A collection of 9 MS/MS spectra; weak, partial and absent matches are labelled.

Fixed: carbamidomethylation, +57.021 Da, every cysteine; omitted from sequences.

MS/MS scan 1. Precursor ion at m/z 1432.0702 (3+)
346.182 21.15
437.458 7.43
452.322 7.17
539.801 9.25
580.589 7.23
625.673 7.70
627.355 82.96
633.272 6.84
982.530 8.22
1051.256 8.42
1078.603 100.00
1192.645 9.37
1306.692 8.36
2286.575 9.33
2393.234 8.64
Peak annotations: y3 = 346.182; y6 = 627.355; y11 = 1078.603; y11++ = 539.801; y12 = 1192.645; y13 = 1306.692
Candidate: MNSSNTIYFLQTDVKPVVLAAFNSSLFNNPPSGIPAIGNR (prob. 60%)

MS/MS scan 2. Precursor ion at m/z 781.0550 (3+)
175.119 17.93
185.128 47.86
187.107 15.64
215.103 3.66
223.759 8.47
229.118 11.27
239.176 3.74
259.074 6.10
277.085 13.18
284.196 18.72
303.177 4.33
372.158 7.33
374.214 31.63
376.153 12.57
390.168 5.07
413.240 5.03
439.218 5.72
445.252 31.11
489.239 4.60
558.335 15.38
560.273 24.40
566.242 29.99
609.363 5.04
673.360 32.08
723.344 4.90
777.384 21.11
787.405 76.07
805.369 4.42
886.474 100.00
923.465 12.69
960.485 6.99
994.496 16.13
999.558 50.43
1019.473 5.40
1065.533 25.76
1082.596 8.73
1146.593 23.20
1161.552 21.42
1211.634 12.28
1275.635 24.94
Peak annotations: -
Candidate: no reliable match

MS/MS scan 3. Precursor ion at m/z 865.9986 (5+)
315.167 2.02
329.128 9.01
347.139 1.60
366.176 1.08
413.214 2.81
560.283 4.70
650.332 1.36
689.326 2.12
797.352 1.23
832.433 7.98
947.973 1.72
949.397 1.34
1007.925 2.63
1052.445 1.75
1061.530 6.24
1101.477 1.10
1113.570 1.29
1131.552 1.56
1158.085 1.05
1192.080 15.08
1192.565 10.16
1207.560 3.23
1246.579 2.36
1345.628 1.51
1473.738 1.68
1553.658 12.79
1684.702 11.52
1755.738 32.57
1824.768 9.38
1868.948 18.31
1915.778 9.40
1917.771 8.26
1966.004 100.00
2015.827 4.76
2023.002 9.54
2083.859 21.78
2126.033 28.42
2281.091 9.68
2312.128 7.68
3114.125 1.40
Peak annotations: y3 = 413.214; y4 = 560.283; y5 = 689.326; y9 = 1131.552; y10 = 1246.579; y11 = 1345.628; y12 = 1473.738; y16 = 1868.948; y17 = 1966.004; y18 = 2126.033; y20 = 2312.128; b10 = 1207.560; b12 = 1553.658; b13 = 1684.702; b14 = 1755.738; b15 = 1915.778; b16++ = 1007.925; b17-H2O = 2083.859; internal SNL = 315.167; internal CVS-H2O = 329.128; internal CVS = 347.139
Candidate: ADPIREHDCIWCMACVSVCPPQAVKVDQSNLEFHEK (prob. 90%)

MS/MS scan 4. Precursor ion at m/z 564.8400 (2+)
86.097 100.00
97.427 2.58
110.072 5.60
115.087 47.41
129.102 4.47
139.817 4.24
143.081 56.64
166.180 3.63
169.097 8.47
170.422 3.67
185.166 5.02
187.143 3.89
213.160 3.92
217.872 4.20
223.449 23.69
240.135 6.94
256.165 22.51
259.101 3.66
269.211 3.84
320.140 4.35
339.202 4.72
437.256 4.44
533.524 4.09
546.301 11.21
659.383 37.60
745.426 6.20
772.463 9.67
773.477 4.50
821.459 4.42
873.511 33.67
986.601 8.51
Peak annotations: -
Candidate: no reliable match

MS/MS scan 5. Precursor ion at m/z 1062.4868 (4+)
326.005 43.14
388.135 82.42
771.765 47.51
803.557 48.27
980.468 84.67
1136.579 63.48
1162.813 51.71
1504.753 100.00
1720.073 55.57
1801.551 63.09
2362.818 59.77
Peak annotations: y8 = 980.468; y10 = 1136.579; y14 = 1504.753; b3 = 388.135
Candidate: (+42.01)-SEEQQQQWSEWLDFDRAHVDSVPEAAGVYLMHASMK (prob. 60%)

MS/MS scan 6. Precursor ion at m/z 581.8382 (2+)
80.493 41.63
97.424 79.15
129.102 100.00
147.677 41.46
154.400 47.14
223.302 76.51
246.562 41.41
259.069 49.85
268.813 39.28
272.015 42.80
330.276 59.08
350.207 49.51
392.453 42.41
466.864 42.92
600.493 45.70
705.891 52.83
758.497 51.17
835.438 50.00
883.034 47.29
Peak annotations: y7 = 835.438
Candidate: LTIQPLAHNR (prob. 45%)

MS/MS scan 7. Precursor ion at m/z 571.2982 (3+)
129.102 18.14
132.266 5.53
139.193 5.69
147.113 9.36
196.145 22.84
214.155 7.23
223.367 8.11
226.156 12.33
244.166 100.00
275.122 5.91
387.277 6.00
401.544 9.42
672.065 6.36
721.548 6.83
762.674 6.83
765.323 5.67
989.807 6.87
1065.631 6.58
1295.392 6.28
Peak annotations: y1 = 147.113; y2 = 244.166; y1-H2O = 129.102; y2-H2O = 226.156
Candidate: MSSTTQAVQRKSYPK (prob. 60%)

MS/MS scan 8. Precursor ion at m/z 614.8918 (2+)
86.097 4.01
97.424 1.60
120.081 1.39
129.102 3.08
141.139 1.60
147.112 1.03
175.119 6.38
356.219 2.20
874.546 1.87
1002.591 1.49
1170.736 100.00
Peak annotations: -
Candidate: no confident match

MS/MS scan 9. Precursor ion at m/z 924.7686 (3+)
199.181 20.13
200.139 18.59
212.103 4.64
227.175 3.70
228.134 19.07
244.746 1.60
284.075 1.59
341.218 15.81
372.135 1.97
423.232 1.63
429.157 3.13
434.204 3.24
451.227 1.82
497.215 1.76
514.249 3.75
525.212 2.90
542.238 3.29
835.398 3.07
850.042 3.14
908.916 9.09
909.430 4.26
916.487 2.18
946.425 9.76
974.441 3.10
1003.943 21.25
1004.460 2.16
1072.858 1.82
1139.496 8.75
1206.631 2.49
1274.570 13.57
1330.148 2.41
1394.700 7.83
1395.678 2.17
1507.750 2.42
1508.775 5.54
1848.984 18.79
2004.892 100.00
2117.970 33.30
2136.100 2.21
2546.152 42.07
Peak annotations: -
Candidate: unassigned

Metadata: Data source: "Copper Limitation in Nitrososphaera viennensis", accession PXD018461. The sample was sourced from Nitrososphaera viennensis EN76. Proteins were subjected to digestion with trypsin. What were the spectra measured on? Q Exactive Plus. The software merged each recognised isotope cluster into one peak at charge 1.